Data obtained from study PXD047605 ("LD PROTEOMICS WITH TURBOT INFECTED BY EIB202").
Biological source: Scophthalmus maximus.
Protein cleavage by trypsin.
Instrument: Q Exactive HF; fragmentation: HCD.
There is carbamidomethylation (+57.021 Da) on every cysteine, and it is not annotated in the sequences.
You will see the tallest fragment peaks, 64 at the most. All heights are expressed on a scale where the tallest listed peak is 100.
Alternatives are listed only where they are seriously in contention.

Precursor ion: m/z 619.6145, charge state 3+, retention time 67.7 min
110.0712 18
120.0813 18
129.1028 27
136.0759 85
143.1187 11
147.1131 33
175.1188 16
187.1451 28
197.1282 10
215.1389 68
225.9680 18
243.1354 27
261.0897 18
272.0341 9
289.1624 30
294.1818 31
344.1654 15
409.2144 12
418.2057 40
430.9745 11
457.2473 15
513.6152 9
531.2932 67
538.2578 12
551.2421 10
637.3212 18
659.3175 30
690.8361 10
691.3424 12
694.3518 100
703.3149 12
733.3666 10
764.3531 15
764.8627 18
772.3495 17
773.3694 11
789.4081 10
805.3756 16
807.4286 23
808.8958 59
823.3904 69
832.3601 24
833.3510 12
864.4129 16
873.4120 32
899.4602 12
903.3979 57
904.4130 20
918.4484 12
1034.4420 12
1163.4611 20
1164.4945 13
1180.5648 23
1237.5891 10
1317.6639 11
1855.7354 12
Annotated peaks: 175.12 (y1) | 289.16 (y2) | 418.21 (y3) | 531.29 (y4) | 694.35 (y5) | 823.39 (y6) | 344.17 (b3) | 703.31 (b6) | 832.36 (b7) | 903.40 (b8) | 1034.44 (b9) | 805.38 (y6-H2O) | 197.13 (PV internal) | 215.14 (LE-CO internal) | 243.14 (LE internal) | 261.09 (ME internal) | 136.08 (immonium Y)
Possible identities:
  M(+15.99)PVMLDEAMEYLENR - 95%
Modifications: oxidation on M1 | Elemental formula: C78H125N19O27S3 | Monoisotopic mass: 1855.8154 Da | Error: +3.4 ppm | Matched intensity: 49% | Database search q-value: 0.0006 | Order not shown by the fragments: M1-V3, M4-D6